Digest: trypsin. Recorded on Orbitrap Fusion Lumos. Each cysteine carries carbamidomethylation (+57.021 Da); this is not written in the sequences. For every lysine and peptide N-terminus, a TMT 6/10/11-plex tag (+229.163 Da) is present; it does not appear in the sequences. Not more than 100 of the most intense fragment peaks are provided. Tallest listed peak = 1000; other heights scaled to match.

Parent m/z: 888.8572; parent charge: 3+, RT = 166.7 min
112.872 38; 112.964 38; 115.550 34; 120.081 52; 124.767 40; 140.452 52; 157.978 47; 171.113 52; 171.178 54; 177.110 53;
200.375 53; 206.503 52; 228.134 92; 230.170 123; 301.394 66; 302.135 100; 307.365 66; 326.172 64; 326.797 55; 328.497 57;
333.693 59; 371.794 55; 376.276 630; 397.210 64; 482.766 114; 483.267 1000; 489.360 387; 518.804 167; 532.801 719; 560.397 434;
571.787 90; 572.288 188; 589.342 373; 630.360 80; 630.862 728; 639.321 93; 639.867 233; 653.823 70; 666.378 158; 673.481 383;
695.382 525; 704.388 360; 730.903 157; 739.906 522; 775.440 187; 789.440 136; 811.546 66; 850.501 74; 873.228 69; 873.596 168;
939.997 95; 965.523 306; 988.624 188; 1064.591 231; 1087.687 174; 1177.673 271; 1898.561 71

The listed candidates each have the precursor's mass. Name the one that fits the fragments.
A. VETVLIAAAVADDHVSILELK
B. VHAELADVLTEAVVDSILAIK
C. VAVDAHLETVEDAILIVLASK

B: VHAELADVLTEAVVDSILAIK.

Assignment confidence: confident
Matched peaks:
m/z 171.11: internal AV
m/z 230.17: cleaved tag
m/z 302.14: internal TEA
m/z 333.69: b4++
m/z 376.28: y1+
m/z 483.27: b7++
m/z 489.36: y2+
m/z 532.80: b8++
m/z 560.40: y3+
m/z 589.34: b9++
m/z 630.86: b10-H2O++
m/z 639.87: b10++
m/z 666.38: b4+
m/z 673.48: y4+
m/z 695.38: b11-H2O++
m/z 704.39: b11++
m/z 730.90: b12-H2O++
m/z 739.91: b12++
m/z 789.44: b13++
m/z 850.50: b6+
m/z 873.60: y6+
m/z 940.00: b16++
m/z 965.52: b7+
m/z 988.62: y7+
m/z 1064.59: b8+
m/z 1087.69: y8+
m/z 1177.67: b9+